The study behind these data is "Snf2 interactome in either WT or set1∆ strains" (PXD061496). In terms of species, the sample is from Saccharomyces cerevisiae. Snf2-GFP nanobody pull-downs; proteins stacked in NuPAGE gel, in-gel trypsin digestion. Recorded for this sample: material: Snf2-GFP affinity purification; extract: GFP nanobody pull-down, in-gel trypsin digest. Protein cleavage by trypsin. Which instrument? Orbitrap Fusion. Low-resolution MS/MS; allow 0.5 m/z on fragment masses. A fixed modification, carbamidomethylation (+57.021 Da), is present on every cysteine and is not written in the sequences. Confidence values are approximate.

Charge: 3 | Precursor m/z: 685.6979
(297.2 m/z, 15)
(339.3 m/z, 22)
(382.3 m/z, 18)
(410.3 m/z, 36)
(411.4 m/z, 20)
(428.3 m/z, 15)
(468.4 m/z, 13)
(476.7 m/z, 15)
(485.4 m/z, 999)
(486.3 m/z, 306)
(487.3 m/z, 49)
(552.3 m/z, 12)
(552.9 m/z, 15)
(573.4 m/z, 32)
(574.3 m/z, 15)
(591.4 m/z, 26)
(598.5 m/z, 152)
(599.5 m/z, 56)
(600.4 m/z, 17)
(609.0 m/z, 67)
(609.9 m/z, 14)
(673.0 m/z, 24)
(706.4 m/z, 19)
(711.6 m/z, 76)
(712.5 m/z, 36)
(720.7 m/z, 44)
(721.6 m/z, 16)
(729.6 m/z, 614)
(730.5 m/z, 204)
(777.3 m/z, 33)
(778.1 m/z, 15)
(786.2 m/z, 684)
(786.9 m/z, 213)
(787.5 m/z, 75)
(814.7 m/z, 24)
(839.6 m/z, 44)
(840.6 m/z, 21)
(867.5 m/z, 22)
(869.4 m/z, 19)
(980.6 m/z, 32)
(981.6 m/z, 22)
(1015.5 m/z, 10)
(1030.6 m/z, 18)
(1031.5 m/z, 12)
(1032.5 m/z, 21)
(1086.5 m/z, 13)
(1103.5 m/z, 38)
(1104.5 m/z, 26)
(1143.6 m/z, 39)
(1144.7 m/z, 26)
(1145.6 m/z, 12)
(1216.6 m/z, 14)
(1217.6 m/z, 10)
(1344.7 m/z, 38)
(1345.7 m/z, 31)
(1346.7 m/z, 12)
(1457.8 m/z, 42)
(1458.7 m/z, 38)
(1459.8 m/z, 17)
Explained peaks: {"b4-H2O": 410.3, "b4": 428.3, "y4": 485.4, "y4 13C": 486.3, "b5-H2O": 573.4, "b5-H2O 13C": 574.3, "b5": 591.4, "y5": 598.5, "y5 13C": 599.5, "b10++": 609.0, "b11++": 673.0, "y6": 711.6, "y6 13C": 712.5, "b12++": 729.6, "b13++": 786.2, "y13++": 814.7, "y7": 839.6, "y7 13C": 840.6, "b7": 869.4, "b8": 1032.5, "b9": 1103.5, "b9 13C": 1104.5, "b10": 1216.6, "b10 13C": 1217.6, "b11": 1344.7, "b11 13C": 1345.7, "b12": 1457.8, "b12 13C": 1458.7}
Likeliest peptide: ENALYDYYALQLLPLQK
Probability correct: 0.99
Modified residues: none
Molecular formula: C97H147N21O28
Calculated monoisotopic mass: 2054.0724 Da
Precursor mass error: -0.3 ppm
Protein's organism: Saccharomyces cerevisiae
Observed mass: 2054.072 Da